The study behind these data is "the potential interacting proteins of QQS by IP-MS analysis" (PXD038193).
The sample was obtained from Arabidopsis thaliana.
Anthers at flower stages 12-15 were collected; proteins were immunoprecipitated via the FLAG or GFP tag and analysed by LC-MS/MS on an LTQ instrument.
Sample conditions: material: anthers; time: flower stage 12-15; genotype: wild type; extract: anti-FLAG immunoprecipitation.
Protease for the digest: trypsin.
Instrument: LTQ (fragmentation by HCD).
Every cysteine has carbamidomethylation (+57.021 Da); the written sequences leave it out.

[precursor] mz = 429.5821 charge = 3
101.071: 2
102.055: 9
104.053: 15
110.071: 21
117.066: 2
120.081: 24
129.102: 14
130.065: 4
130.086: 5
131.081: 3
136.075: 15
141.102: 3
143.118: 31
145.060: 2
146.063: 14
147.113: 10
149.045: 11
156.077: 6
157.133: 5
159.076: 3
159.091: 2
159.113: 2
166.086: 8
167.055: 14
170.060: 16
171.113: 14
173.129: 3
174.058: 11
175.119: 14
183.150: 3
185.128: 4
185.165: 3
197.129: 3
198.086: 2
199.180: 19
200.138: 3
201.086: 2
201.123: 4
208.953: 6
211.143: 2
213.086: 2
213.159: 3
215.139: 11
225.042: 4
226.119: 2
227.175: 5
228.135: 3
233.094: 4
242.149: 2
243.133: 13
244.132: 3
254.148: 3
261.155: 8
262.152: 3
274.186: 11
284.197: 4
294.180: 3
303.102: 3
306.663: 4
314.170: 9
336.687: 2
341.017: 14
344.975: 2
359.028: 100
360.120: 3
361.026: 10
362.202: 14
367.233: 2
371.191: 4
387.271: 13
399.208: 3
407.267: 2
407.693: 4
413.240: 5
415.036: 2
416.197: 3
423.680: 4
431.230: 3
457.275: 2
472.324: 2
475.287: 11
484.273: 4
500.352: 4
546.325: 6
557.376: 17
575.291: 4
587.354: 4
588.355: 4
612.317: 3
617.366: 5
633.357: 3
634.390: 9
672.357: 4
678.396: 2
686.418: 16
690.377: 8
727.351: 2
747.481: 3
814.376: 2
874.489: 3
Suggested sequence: AVIEALGSALTNK
Certainty: 99%
Alternative assignments: nothing close
Mods: none
Chemical formula: C56H99N15O19
Marked peaks:
ion	m/z
E immonium	102.055
y1-H2O+	129.102
y1-NH3+	130.086
y2++	131.081
a2+	143.118
y1+	147.113
b2+	171.113
y2-NH3+	244.132
y2+	261.155
b3+	284.197
y7-H2O++	336.687
y3+	362.202
b4+	413.240
y4-H2O+	457.275
y4+	475.287
b5+	484.273
y5+	546.325
y6+	633.357
y7+	690.377
y9+	874.489